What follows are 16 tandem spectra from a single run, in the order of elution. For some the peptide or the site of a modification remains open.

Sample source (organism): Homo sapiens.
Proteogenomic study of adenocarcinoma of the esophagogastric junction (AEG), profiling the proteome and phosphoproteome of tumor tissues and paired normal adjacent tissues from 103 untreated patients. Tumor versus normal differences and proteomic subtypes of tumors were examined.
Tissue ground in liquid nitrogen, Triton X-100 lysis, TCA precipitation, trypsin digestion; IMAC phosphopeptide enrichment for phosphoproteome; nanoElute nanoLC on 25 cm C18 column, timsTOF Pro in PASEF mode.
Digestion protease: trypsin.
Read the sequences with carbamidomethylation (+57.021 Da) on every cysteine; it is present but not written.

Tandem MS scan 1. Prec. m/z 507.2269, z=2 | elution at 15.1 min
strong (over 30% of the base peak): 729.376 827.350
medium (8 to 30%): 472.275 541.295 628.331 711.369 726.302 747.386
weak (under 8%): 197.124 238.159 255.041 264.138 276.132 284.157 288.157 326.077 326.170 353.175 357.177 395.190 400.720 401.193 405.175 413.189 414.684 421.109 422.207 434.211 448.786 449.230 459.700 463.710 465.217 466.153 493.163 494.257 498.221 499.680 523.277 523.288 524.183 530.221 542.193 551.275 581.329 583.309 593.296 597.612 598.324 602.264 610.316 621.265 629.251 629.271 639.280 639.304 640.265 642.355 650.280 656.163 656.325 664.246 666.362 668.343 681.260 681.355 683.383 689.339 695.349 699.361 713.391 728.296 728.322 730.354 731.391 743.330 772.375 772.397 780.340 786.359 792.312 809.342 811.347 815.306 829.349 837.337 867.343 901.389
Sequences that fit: {"SVTSS[+79.9663]PVEK": "99%"}
Annotated peaks: 827.350 [y7+] | 729.376 [y7-H3PO4+] | 472.275 [y4+] | 726.302 [y6+] | 628.331 [y6-H3PO4+] | 541.295 [y5-H3PO4+] | 809.342 [y7-H2O+] | 498.221 [prec-H2O++] | 326.170 [internal PVE] | 357.177 [b4-H2O+] | 542.193 [b5+] | 405.175 [y7-H2O++] | 463.710 [y8++] | 639.280 [y5+] | 621.265 [y5-H2O+] | 524.183 [b5-H2O+] | 288.157 [b3+] | 867.343 [b8+]

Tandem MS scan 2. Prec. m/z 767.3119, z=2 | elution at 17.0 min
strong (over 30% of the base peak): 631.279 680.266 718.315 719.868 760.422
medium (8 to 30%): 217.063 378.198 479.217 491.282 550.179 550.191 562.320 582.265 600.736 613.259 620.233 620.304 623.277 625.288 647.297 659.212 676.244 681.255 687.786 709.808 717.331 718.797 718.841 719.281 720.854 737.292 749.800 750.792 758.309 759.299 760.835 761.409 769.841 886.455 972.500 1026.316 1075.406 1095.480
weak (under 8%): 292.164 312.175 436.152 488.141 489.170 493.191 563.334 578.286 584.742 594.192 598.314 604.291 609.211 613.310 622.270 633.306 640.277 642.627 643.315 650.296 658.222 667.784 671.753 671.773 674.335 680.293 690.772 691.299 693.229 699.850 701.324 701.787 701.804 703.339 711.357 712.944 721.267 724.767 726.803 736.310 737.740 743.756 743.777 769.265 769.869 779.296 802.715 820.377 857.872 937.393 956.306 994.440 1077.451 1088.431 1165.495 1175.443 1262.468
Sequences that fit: {"SSM[+15.9949]NNGS[+79.9663]PTALSGSK": "99%"}
Annotated peaks: 760.422 [y8+] | 676.244 [b7-H3PO4+] | 562.320 [y6+] | 378.198 [y4+] | 491.282 [y5+] | 550.191 [b5+] | 1026.316 [b10-NH3+] | 758.309 [prec-H2O++] | 886.455 [y10-H3PO4+] | 671.773 [y13-NH3++] | 680.293 [y13++] | 436.152 [b4+]

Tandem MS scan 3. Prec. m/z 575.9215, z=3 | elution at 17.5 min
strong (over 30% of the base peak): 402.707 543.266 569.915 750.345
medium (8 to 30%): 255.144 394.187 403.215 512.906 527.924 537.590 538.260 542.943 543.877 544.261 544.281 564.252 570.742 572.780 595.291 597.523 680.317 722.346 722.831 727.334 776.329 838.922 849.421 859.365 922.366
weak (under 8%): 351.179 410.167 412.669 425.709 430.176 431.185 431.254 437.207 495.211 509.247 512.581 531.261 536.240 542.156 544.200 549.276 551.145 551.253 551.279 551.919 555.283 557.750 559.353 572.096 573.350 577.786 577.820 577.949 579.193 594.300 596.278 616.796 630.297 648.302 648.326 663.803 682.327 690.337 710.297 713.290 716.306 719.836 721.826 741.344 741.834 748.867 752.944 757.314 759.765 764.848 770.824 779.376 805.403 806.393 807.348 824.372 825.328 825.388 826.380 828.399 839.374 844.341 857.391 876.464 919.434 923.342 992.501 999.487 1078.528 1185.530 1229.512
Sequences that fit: {"KGT[+79.9663]GASQPDPNRFDR": "95%"}
Annotated peaks: 543.266 [prec-H3PO4+++] | 402.707 [y6++] | 750.345 [y14-H3PO4++] | 569.915 [prec-H2O+++] | 922.366 [b9+] | 680.317 [y12++] | 776.329 [b14++] | 572.780 [y9++] | 727.334 [b14-H3PO4++] | 437.207 [y3+] | 770.824 [y13++] | 630.297 [internal PNRFD] | 690.337 [y5-NH3+] | 807.348 [b8+] | 710.297 [b7+] | 919.434 [y7+]

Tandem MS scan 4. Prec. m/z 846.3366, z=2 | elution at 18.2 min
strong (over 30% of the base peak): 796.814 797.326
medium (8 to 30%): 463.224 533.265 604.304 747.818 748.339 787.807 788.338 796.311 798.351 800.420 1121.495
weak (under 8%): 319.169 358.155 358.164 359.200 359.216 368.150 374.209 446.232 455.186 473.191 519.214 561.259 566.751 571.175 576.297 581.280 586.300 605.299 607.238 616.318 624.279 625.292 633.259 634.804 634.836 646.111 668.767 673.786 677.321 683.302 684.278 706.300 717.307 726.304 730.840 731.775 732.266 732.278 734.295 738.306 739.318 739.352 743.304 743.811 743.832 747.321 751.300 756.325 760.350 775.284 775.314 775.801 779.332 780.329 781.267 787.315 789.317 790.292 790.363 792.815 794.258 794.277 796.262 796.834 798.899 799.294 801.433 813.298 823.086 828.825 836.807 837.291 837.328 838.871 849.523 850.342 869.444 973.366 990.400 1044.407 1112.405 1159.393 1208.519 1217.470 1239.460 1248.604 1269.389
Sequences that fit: {"AASS[+79.9663]SSPGS[+79.9663]PVASSPSR": "35%", "AASSS[+79.9663]SPGS[+79.9663]PVASSPSR": "35%", "AASSSS[+79.9663]PGS[+79.9663]PVASSPSR": "15%", "AAS[+79.9663]SSSPGS[+79.9663]PVASSPSR": "10%"}
Positional isomers that this scan does not fully resolve.
Annotated peaks for the first candidate: 800.420 [y8+] | 1121.495 [y11+] | 604.304 [y6+] | 533.265 [y5+] | 571.175 [b6+] | 794.277 [b9-H3PO4+] | 726.304 [y15-H3PO4++] | 837.328 [prec-H2O++] | 446.232 [y4+] | 561.259 [y11++] | 473.191 [b6-H3PO4+] | 359.200 [y3+] | 775.314 [y15++] | 586.300 [y6-H2O+] | 732.278 [y14++ iso1] | 1208.519 [y12+] | 731.775 [y14++] | 990.400 [b11-H3PO4+] | 1159.393 [b12+] | 869.444 [y9-H3PO4+]

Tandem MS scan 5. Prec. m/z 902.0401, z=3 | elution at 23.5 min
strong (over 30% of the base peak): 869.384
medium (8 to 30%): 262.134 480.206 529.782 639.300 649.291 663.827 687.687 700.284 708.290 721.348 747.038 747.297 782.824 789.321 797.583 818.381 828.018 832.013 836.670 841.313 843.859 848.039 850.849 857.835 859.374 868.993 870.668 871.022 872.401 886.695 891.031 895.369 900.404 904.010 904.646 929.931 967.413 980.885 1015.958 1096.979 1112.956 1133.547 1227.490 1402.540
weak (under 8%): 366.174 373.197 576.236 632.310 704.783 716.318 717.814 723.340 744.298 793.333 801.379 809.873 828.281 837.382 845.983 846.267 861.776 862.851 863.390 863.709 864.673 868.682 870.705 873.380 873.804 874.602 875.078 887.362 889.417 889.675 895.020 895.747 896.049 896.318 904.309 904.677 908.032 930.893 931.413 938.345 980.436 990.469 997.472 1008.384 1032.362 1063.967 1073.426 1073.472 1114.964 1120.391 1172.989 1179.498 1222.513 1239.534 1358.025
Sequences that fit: {"LHDNPLTDENKEHEADTANMS[+79.9663]DK": "85%", "LHDNPLTDENKEHEADT[+79.9663]ANMSDK": "10%"}
Positional isomers that this scan does not fully resolve.
Annotated peaks for the first candidate: 869.384 [prec-H3PO4+++] | 1227.490 [y21++] | 1112.956 [y19++] | 929.931 [b16++] | 1015.958 [b18++] | 850.849 [y15-H3PO4++] | 872.401 [b15++] | 639.300 [b11++] | 863.390 [b15-H2O++] | 896.049 [prec-H2O+++] | 1032.362 [y9+] | 366.174 [b3+] | 1063.967 [b19-H2O++] | 576.236 [y5-H3PO4+] | 828.281 [y7-H2O+] | 1172.989 [b21-H3PO4++] | 980.436 [b17++] | 889.417 [b8-NH3+]

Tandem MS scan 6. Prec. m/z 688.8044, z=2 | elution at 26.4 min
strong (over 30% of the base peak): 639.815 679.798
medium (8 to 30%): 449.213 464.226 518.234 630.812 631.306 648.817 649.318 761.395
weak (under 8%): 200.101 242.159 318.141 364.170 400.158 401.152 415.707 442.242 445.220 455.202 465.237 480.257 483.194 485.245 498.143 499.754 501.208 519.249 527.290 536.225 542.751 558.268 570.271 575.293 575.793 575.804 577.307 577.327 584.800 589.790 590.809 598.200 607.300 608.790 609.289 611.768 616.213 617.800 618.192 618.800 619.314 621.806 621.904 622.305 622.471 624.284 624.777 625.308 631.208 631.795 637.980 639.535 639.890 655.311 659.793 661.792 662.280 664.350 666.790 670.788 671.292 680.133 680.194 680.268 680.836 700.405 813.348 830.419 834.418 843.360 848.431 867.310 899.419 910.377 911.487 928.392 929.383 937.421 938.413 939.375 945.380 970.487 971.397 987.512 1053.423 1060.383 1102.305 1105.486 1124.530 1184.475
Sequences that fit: {"EYRS[+79.9663]PSLGTMR": "99%"}
Annotated peaks: 679.798 [prec-H2O++] | 639.815 [prec-H3PO4++] | 761.395 [y7+] | 518.234 [b4-H3PO4+] | 449.213 [b3+] | 464.226 [y4+] | 624.284 [y10++] | 616.213 [b4+] | 542.751 [y9++] | 577.307 [y5+] | 928.392 [y8+] | 598.200 [b4-H2O+] | 1184.475 [b10-H2O+] | 1053.423 [b9-H2O+] | 575.793 [y10-H3PO4++ iso1] | 664.350 [y6+] | 830.419 [y8-H3PO4+] | 536.225 [b9++] | 910.377 [y8-H2O+] | 415.707 [y8-H3PO4++] | 575.293 [y10-H3PO4++]

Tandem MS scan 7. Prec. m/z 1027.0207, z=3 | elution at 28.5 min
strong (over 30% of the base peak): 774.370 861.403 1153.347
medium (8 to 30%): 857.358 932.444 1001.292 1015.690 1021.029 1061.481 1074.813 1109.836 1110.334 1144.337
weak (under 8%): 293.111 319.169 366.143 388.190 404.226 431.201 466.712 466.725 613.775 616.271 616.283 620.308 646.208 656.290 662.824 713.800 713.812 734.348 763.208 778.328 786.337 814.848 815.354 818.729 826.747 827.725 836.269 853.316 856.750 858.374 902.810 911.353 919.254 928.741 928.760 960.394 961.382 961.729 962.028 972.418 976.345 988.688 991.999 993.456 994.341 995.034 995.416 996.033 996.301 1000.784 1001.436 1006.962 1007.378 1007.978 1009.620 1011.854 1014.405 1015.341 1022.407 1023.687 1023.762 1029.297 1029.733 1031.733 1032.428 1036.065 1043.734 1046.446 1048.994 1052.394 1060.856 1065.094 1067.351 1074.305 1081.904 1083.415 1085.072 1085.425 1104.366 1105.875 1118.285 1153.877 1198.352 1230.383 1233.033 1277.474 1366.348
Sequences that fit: {"HDYDDS[+79.9663]SEEQS[+79.9663]AEDSYEASPGSETQR": "20%", "HDYDDS[+79.9663]S[+79.9663]EEQSAEDSYEASPGSETQR": "20%", "HDYDDS[+79.9663]SEEQSAEDS[+79.9663]YEASPGSETQR": "15%", "HDYDDSS[+79.9663]EEQS[+79.9663]AEDSYEASPGSETQR": "10%"}
Positional isomers that this scan does not fully resolve.
Annotated peaks for the first candidate: 774.370 [y7+] | 861.403 [y8+] | 1153.347 [b19++] | 1110.334 [b18++ iso1] | 1061.481 [y10+] | 932.444 [y9+] | 1109.836 [b18++] | 1001.292 [b16-NH3++] | 1074.813 [b17++ iso1] | 1144.337 [b19-H2O++] | 1021.029 [prec-H2O+++] | 620.308 [y5+] | 1074.305 [b17++] | 1104.366 [b19-H3PO4++] | 778.328 [y14++] | 404.226 [y3+] | 1029.297 [b8+] | 919.254 [b15-H2O++] | 431.201 [y8++] | 656.290 [y12++] | 466.725 [y9++] | 713.812 [y13++] | 818.729 [b13-NH3++] | 1000.784 [b16-H2O++] | 646.208 [b5+] | 1081.904 [y19-NH3++] | 1230.383 [b21++] | 293.111 [internal YE] | 961.382 [y17++] | 1060.856 [b18-H3PO4++]

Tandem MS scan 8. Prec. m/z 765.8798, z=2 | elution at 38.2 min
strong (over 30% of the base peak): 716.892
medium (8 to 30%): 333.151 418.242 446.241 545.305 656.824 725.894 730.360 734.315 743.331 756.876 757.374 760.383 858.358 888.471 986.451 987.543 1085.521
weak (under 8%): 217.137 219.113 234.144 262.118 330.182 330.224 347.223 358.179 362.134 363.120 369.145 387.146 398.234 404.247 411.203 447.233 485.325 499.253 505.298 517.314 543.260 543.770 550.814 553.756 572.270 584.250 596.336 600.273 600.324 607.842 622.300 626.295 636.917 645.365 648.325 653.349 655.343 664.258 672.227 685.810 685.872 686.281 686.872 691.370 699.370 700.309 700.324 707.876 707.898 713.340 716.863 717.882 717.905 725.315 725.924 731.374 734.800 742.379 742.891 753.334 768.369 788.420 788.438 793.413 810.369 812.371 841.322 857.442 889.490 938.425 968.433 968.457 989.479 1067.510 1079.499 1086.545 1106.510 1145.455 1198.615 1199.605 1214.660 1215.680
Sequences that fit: {"AFNLVKDS[+79.9663]ATGLSK": "98%"}
Annotated peaks: 716.892 [prec-H3PO4++] | 333.151 [b3+] | 986.451 [y9+] | 446.241 [b4+] | 760.383 [y8-H3PO4+] | 888.471 [y9-H3PO4+] | 656.824 [y12++] | 757.374 [prec-NH3++] | 756.876 [prec-H2O++] | 545.305 [b5+] | 858.358 [y8+] | 1085.521 [y10+] | 987.543 [y10-H3PO4+] | 743.331 [y7+] | 418.242 [a4+] | 730.360 [y13++] | 648.325 [y12-NH3++] | 543.260 [y10++] | 505.298 [y5+] | 404.247 [y4+] | 607.842 [y12-H3PO4++] | 219.113 [b2+] | 600.324 [b12-H3PO4++] | 517.314 [a5+] | 1086.545 [b11-H3PO4+] | 234.144 [y2+] | 550.814 [y11-H3PO4++] | 1067.510 [y10-H2O+] | 262.118 [internal FN] | 1214.660 [y12-H3PO4+] | 788.438 [b7+] | 841.322 [y8-NH3+] | 725.315 [y7-H2O+] | 1198.615 [y11+] | 968.433 [y9-H2O+] | 857.442 [b8-H3PO4+] | 347.223 [y3+] | 645.365 [y7-H3PO4+] | 584.250 [b11-NH3++]

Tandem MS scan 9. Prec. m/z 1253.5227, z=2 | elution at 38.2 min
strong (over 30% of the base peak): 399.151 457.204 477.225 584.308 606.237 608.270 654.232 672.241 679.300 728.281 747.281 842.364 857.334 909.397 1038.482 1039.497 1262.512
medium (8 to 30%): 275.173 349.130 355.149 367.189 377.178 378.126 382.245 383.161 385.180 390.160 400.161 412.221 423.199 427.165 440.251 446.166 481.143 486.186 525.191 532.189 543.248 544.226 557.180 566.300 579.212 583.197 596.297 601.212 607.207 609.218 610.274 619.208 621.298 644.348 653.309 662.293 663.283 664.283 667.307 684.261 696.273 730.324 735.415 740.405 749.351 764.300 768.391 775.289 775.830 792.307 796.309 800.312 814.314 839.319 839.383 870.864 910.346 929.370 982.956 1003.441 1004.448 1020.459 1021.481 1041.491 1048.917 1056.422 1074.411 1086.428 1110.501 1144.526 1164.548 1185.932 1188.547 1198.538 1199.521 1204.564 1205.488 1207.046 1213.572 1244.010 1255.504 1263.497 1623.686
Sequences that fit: {"EEGTDSAGQAQGIGS[+79.9663]PVYAMQDSK": "90%"}
Annotated peaks: 842.364 [y7+] | 679.300 [y6+] | 608.270 [y5+] | 672.241 [b7-H2O+] | 857.334 [b9-H2O+] | 477.225 [y4+] | 747.281 [b8+] | 1038.482 [y9+] | 1262.512 [y11+] | 399.151 [b4-H2O+] | 662.293 [y6-NH3+] | 385.180 [internal GQAQ] | 1021.481 [y9-NH3+] | 1056.422 [b11-H2O+] | 601.212 [b6-H2O+] | 446.166 [internal AMQD] | 1205.488 [y10+] | 1164.548 [y11-H3PO4+] | 532.189 [b5+]

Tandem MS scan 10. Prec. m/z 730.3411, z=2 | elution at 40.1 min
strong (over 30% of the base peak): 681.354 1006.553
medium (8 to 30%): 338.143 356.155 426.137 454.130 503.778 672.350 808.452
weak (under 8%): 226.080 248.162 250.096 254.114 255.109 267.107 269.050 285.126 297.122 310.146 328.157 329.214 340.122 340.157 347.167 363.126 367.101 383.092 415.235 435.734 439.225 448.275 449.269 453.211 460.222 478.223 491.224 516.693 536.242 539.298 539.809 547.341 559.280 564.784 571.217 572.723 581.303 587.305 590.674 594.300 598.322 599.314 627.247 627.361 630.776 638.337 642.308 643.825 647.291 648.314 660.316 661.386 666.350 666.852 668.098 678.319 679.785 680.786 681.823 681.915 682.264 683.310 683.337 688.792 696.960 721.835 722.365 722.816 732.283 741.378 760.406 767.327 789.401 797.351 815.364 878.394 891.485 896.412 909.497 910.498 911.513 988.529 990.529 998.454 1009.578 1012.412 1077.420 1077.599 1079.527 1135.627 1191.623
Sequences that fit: {"S[+79.9663]TGGAPTFNVTVTK": "75%", "ST[+79.9663]GGAPTFNVTVTK": "25%"}
Positional isomers that this scan does not fully resolve.
Annotated peaks for the first candidate: 681.354 [prec-H3PO4++] | 1006.553 [y9+] | 356.155 [b5-H3PO4+] | 454.130 [b5+] | 426.137 [a5+] | 503.778 [y9++] | 808.452 [y7+] | 661.386 [y6+] | 448.275 [y4+] | 1077.599 [y10+] | 638.337 [y13-NH3++] | 1191.623 [y12+] | 909.497 [y8+] | 329.214 [y3-H2O+] | 383.092 [b4+] | 453.211 [b6-H3PO4+] | 547.341 [y5+] | 721.835 [prec-NH3++] | 269.050 [b2+] | 891.485 [y8-H2O+] | 1012.412 [b10+] | 988.529 [y9-H2O+] | 587.305 [y12-H2O++] | 539.298 [y10++] | 815.364 [b9-H3PO4+] | 248.162 [y2+]

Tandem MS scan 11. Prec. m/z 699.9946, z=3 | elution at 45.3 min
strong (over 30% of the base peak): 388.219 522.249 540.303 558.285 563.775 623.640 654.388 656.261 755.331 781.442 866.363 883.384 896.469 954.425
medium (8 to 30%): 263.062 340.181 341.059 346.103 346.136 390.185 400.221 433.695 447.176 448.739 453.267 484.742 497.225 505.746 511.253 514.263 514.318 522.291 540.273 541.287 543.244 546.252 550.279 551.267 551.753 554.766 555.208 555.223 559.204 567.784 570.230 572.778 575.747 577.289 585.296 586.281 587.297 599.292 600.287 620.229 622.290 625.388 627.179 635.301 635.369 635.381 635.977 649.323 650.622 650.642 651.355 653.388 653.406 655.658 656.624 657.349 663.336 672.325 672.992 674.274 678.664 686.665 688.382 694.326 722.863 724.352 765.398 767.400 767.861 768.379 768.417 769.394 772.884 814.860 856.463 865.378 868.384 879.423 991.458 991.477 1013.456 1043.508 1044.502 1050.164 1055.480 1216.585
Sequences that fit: {"IPEISIQDM[+15.9949]TAQVTS[+79.9663]PSGK": "98%"}
Annotated peaks: 755.331 [y7+] | 656.261 [y6+] | 866.363 [y8-NH3+] | 883.384 [y8+] | 388.219 [y4+] | 781.442 [b7+] | 954.425 [y9+] | 896.469 [b8+] | 540.303 [b5+] | 558.285 [y6-H3PO4+] | 340.181 [b3+] | 1055.480 [y10+] | 453.267 [b4+] | 522.291 [b5-H2O+] | 865.378 [y8-H2O+] | 653.388 [b6+] | 1043.508 [b9+] | 635.381 [b6-H2O+] | 694.326 [prec-NH3+++] | 856.463 [y9-H3PO4+] | 625.388 [a6+] | 555.223 [y5+] | 678.664 [prec-CH4SO+++] | 433.695 [y8-NH3++] | 657.349 [y7-H3PO4+] | 814.860 [y15-NH3++] | 400.221 [internal TAQV]

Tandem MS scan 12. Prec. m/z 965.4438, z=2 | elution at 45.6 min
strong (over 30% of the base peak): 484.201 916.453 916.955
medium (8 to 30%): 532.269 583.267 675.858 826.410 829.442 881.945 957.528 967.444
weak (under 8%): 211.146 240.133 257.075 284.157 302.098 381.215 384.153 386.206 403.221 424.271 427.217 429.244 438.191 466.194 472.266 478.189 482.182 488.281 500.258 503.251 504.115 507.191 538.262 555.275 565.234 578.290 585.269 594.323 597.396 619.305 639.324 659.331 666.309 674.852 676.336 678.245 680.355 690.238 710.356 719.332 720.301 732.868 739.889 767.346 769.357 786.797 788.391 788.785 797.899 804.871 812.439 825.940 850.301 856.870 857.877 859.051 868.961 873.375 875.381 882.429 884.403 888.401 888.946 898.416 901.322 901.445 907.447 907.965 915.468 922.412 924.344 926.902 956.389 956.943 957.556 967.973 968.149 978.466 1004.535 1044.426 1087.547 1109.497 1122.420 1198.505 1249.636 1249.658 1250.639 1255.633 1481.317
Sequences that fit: {"S[+79.9663]IGEDVYEKPISELDR": "99%"}
Annotated peaks: 916.955 [prec-H3PO4++ iso1] | 916.453 [prec-H3PO4++] | 484.201 [b5-H3PO4+] | 829.442 [y7+] | 583.267 [b6-H3PO4+] | 532.269 [y4+] | 957.528 [y8+] | 881.945 [y15++] | 619.305 [y5+] | 875.381 [b8-H3PO4+] | 674.852 [y11++] | 956.943 [prec-NH3++] | 240.133 [b3-H3PO4+] | 302.098 [internal GED] | 788.391 [y13-NH3++] | 1249.636 [y10+] | 386.206 [y3-NH3+] | 427.217 [internal PISE] | 1198.505 [b10+]

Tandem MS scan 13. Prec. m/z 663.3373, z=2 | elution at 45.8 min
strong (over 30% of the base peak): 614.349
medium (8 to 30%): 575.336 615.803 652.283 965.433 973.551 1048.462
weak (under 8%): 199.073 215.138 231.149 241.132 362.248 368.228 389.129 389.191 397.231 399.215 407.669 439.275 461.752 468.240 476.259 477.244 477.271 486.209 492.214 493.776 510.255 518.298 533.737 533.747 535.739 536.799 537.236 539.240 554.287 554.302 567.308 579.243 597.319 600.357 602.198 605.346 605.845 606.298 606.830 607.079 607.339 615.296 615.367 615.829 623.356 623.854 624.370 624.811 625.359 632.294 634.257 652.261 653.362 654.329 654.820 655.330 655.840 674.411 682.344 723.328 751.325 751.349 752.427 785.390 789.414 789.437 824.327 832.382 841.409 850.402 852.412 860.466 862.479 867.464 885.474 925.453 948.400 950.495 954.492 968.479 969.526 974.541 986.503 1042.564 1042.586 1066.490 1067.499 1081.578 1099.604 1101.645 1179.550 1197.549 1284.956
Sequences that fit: {"KGS[+79.9663]LADVVDTLK": "99%"}
Annotated peaks: 614.349 [prec-H3PO4++] | 965.433 [b9+] | 575.336 [y5+] | 1048.462 [b10-H2O+] | 973.551 [y9+] | 654.820 [prec-NH3++] | 368.228 [b4-H3PO4+] | 860.466 [y8+] | 850.402 [b8+] | 789.437 [y7+] | 634.257 [b6-H2O+] | 752.427 [b8-H3PO4+] | 654.329 [prec-H2O++] | 533.747 [b10++] | 537.236 [b5+] | 554.287 [b6-H3PO4+] | 1081.578 [b11-H3PO4+] | 652.261 [b6+] | 1179.550 [b11+] | 867.464 [b9-H3PO4+] | 832.382 [b8-H2O+] | 674.411 [y6+] | 653.362 [b7-H3PO4+] | 1197.549 [y11+] | 751.349 [b7+] | 439.275 [b5-H3PO4+] | 1099.604 [y11-H3PO4+] | 215.138 [internal TL] | 1042.586 [y10-H3PO4+] | 1066.490 [b10+] | 948.400 [b9-NH3+]

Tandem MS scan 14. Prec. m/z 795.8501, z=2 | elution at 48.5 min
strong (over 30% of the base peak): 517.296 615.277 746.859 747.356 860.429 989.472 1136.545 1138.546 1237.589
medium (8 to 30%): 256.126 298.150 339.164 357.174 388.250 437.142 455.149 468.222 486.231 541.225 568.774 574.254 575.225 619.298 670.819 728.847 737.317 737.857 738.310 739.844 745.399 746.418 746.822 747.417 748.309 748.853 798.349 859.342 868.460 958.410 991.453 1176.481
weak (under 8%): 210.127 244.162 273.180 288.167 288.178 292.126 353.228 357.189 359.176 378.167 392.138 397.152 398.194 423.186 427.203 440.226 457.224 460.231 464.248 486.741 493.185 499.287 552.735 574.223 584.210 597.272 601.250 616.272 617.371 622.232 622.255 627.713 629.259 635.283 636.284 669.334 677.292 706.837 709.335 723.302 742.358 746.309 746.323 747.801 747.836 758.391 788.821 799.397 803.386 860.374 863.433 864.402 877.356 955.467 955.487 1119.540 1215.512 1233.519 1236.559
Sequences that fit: {"S[+79.9663]SVTFEDEVEQIK": "65%", "SS[+79.9663]VTFEDEVEQIK": "35%"}
Positional isomers that this scan does not fully resolve.
Annotated peaks for the first candidate: 989.472 [y8+] | 747.356 [prec-H3PO4++ iso1] | 860.429 [y7+] | 746.859 [prec-H3PO4++] | 1136.545 [y9+] | 1237.589 [y10+] | 517.296 [y4+] | 486.231 [y8-H2O++] | 745.399 [y6+] | 357.174 [b4-H3PO4+] | 388.250 [y3+] | 437.142 [b4-H2O+] | 256.126 [b3-H3PO4+] | 455.149 [b4+] | 568.774 [y9++] | 748.309 [b7-H3PO4+] | 619.298 [y10++] | 499.287 [y4-H2O+] | 584.210 [b5-H2O+] | 1233.519 [b11-H3PO4+] | 378.167 [internal TFE] | 877.356 [b8-H3PO4+]

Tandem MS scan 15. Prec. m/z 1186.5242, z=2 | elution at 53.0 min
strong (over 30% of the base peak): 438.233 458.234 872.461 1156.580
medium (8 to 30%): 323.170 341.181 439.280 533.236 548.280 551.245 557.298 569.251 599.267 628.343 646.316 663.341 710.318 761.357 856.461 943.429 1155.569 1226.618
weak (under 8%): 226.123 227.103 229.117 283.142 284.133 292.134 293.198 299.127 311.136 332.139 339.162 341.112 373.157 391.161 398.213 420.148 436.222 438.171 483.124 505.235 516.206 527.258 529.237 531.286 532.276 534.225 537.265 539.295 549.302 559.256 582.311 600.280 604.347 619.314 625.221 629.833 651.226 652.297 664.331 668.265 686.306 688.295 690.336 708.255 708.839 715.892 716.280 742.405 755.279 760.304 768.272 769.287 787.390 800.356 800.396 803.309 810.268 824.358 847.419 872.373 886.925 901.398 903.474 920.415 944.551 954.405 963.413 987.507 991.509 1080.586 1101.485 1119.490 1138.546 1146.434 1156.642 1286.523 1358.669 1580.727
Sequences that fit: {"SAYQTIDS[+79.9663]AEAPADPFAVPEGR": "90%"}
Annotated peaks: 458.234 [y4+] | 872.461 [y8+] | 1155.569 [y11+] | 551.245 [b5+] | 1226.618 [y12+] | 557.298 [y5+] | 533.236 [b5-H2O+] | 646.316 [b6-H2O+] | 628.343 [y6+] | 761.357 [b7-H2O+] | 987.507 [y9+] | 539.295 [y5-H2O+] | 1146.434 [b10+] | 534.225 [b5-NH3+] | 1119.490 [b11-H3PO4+] | 664.331 [b6+] | 1138.546 [y11-NH3+]

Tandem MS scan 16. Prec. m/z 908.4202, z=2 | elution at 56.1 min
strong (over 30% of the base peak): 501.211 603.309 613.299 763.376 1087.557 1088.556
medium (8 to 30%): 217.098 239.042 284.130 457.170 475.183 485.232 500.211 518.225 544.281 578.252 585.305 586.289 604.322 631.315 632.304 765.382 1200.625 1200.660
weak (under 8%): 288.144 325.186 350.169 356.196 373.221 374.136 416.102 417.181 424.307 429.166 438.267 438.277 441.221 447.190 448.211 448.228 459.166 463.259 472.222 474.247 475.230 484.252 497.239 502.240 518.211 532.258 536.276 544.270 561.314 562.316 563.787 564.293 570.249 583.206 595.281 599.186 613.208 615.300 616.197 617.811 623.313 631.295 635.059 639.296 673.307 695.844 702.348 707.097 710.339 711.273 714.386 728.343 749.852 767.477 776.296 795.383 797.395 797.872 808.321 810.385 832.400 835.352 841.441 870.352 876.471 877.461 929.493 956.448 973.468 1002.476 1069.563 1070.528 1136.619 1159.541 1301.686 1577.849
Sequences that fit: {"AS[+79.9663]FETLPNISDLCLR": "99%"}
Annotated peaks: 1088.556 [y9+ iso1] | 1087.557 [y9+] | 763.376 [y6+] | 631.315 [b6-H3PO4+] | 518.225 [b5-H3PO4+] | 1200.625 [y10+] | 544.281 [y9++] | 239.042 [b2+] | 876.471 [y7+] | 1301.686 [y11+] | 1070.528 [y9-NH3+] | 417.181 [b4-H3PO4+] | 711.273 [b6-H2O+] | 1069.563 [y9-H2O+] | 448.228 [y3+] | 438.267 [internal LPNI] | 561.314 [y4+] | 325.186 [internal LPN] | 616.197 [b5+] | 808.321 [b7-H2O+] | 973.468 [y8-NH3+]